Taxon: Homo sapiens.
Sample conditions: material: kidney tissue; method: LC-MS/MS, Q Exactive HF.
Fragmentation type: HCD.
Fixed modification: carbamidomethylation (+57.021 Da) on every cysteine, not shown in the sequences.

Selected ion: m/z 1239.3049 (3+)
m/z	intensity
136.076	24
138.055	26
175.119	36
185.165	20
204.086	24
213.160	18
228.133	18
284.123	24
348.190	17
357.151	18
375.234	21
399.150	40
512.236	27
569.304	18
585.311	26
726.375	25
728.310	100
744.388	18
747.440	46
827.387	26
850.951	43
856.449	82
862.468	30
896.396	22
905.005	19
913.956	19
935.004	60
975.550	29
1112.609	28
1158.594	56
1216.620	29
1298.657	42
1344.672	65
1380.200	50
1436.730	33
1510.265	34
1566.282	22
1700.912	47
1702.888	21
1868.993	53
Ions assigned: 175.119 -> y1 +R; 585.311 -> y5; 856.449 -> y14++; 913.956 -> y15++ +D; 1158.594 -> y19++; 1344.672 -> y23++; 1380.200 -> y24++ +A; 1436.730 -> y25++ +L; 1510.265 -> y26++ +F; 213.160 -> b2 +VL; 569.304 -> b5 +NNQ; 1566.282 -> b27++; 1112.609 -> y9-NH3; 185.165 -> a2; 357.151 -> NNQ internal
Likeliest peptide: VLNNQQFLAGTVDTQFIDENPELFQLRPAQNR 0.90
Modified residues: none
Molecular formula: C164H255N47O52
Explained intensity: 39%
Cleavages seen: 11 of 31
Precursor neutral mass: 3714.893 Da
Order not shown by the fragments: V1-L2, N3-Q5, G10-D13, T14-I17, E19-R27, P28-N31